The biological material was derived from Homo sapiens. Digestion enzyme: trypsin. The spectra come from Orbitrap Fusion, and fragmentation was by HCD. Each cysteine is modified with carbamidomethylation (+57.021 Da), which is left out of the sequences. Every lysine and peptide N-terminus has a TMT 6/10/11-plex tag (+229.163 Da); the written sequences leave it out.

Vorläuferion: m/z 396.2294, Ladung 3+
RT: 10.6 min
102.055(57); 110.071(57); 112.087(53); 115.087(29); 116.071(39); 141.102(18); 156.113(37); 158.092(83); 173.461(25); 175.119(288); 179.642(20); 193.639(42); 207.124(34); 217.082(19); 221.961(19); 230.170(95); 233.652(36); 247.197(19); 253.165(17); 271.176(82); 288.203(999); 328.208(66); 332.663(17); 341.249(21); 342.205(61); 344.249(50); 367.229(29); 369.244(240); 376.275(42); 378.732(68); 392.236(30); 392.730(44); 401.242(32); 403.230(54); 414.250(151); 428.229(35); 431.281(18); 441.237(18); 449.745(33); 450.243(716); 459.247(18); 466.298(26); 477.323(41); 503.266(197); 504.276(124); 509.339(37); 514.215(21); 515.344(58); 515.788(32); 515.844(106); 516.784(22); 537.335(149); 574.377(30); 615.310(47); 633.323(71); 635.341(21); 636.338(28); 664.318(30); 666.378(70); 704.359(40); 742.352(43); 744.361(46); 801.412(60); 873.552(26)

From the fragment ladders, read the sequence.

For precursor m/z 396.2294 and charge 3+: neutral mass 1185.666 Da.

y ions read from the C-terminal end; the starting point is water plus a proton (19.018):
y1 175.119: +156.101 = R
y2 288.203: +113.084 = L/I
y3 403.230: +115.027 = perhaps D
y4 504.276: +101.046 = T
y5 633.323: +129.047 = E
y6 704.359: +71.036 = A
y7 801.412: +97.053 = P
Gap between the last y ion and the whole peptide (MH+): 385.26 = R with the terminal +229.16

From these steps alone: RPAET[115.027 Da]LR. I and L are not distinguished.

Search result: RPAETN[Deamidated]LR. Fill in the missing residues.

The gap of 115.027 is N[Deamidated], calculated 115.027.
The peptide's calculated mass is 1185.667 Da.

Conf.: 99%
Interpreted peaks:
102.055: immonium E
112.087: immonium R-NH3
158.092: y1-NH3+
175.119: y1+
193.639: b1++
217.082: int. TN[Deamidated]
230.170: whole tag
233.652: b2-NH3++
271.176: y2-NH3+
288.203: y2+
342.205: b4++
392.730: b5++
403.230: y3+
441.237: b6-H2O++
450.243: b6++
466.298: b2-NH3+
504.276: y4+
514.215: int. PAETN[Deamidated]
537.335: b3-NH3+
615.310: y5-H2O+
633.323: y5+
666.378: b4-NH3+
704.359: y6+
801.412: y7+